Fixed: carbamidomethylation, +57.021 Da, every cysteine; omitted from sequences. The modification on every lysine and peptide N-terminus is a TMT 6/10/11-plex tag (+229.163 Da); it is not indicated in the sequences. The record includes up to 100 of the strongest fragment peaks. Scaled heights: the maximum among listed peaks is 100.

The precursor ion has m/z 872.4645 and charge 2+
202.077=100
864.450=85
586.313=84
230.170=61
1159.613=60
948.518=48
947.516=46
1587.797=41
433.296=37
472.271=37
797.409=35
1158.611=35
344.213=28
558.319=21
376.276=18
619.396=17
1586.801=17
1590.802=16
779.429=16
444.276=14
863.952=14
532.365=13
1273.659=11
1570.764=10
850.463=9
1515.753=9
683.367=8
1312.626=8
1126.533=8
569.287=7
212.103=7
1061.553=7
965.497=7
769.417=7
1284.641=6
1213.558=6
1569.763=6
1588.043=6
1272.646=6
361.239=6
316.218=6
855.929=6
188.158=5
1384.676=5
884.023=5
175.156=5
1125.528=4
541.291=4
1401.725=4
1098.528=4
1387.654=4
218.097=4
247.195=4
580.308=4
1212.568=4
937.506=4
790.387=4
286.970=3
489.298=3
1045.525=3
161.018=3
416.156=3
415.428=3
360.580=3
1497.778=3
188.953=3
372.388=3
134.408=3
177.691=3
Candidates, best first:
  NQNPNPACSVGK: almost certain, 99%
Elemental formula: C67[13C]8H124N20[15N]2O23S
Theoretical neutral mass: 1742.9139 Da
Intensity explained: 55%
Backbone bonds with an ion: 11 of 11
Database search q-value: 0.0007
Order not fixed by the main ion series: none
Labelled peaks: 586.313 is b3; 230.170 is whole tag; 948.518 is y7 13C; 947.516 is y7; 433.296 is y2; 472.271 is b2; 797.409 is b5; 1158.611 is y9; 344.213 is b1; 558.319 is a3; 376.276 is y1; 619.396 is y4; 779.429 is y5; 444.276 is a2; 863.952 is prec-NH3++; 532.365 is y3; 850.463 is y6; 683.367 is b4; 569.287 is b3-NH3; 212.103 is int. NP; 1061.553 is y8; 965.497 is b7; 769.417 is a5; 1272.646 is y10; 316.218 is a1; 1125.528 is b8; 1212.568 is b9; 937.506 is a7; 416.156 is int. PACS

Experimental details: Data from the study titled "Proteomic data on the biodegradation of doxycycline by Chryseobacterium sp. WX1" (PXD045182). Derived from Chryseobacterium sp. P567. The sample: strain: WX1; material: cells; time: 24 h; medium: doxycycline degradation medium. Proteins were subjected to digestion with trypsin. Acquired on Orbitrap Exploris 480 with HCD.